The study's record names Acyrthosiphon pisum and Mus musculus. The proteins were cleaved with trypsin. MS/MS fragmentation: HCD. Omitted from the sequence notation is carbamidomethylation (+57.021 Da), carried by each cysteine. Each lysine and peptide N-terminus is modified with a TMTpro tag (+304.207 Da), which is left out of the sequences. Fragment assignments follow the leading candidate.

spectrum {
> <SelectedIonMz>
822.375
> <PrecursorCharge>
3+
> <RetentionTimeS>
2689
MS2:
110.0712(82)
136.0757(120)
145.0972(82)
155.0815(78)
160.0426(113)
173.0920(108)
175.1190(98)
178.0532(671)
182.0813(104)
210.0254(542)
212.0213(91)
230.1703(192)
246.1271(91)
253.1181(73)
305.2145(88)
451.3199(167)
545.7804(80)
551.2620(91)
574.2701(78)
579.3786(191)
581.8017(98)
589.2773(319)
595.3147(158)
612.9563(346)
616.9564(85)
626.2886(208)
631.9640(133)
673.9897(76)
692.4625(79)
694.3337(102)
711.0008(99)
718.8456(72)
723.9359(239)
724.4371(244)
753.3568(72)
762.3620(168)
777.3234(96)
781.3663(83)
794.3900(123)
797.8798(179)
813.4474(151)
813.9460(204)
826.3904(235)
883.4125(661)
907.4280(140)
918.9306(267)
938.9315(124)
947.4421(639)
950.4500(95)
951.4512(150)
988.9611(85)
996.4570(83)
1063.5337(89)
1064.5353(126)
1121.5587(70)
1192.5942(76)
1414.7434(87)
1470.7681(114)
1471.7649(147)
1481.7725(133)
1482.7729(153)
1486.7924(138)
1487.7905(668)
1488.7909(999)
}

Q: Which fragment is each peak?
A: y1 +Y 182.08, y2 +A 253.12, b6 2+ 545.78, b7 2+ +V 595.31, b9 2+ +CS 718.85, b10 2+ +S 762.36, b11 2+ +A 797.88, b12 2+ +G 826.39, b13 2+ +N 883.41, b14 2+ +A 918.93, b15 2+ +G 947.44, b10-H2O 2+ 753.36, b15-NH3 2+ 938.93, immonium H 110.07, immonium Y 136.08, intact tag 305.21

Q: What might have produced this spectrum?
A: QGCRHFVCSSAGNAGM(+15.99)ATAY
Confidence in the match: firm, 99%

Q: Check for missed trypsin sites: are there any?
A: 1: after R4.

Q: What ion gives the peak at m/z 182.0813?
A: The ion y1 accounts for m/z 182.0813: the last residue (Y), charge 1+.

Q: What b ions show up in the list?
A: b6, b7, b9, b10, b11, b12, b13, b14 and b15.

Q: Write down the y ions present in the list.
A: y1 and y2.